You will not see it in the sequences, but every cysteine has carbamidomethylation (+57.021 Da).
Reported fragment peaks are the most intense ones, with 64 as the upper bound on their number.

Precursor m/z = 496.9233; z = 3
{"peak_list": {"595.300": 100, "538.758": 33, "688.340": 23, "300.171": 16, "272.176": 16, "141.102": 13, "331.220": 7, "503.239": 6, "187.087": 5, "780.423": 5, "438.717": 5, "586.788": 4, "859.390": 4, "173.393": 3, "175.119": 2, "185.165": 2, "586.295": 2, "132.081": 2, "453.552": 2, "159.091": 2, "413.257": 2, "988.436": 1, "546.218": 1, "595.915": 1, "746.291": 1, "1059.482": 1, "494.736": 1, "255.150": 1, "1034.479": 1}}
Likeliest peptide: LWLAESTNQDRR
Match confidence: 0.98
Other possibilities: n/a
Mods: none; Formula: C63H101N21O21; Monoisotopic mass: 1487.7481 Da; Precursor error: -0.0 ppm; Share of listed intensity explained: 75%; Cleavages seen: 6 of 11; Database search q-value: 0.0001; From protein: NAD-dependent malic enzyme (FEAC_09470, A0A0D8FVD9); Precursor neutral mass: 1487.748 Da; Residues the ladder does not order: L1-W2, S6-D10
Ions assigned:
159.091 → Imm-W
175.119 → y1
272.176 → a2
300.171 → b2
331.220 → y2
413.257 → b3
438.717 → y7(2+)
503.239 → y8(2+)
538.758 → y9(2+)
586.295 → y10-18(2+)
586.788 → y10-17(2+)
595.300 → y10(2+)
988.436 → y8-17
1059.482 → y9-17

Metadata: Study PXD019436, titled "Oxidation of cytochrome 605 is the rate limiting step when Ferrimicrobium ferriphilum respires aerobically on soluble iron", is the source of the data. Biological source: Ferrimicrobium acidiphilum DSM 19497. Sample conditions: run type: fraction series; strain: DSM 19497; material: cells; fraction: basic reverse phase fraction 11. Proteins were digested with trypsin. Measured on Orbitrap Fusion (HCD).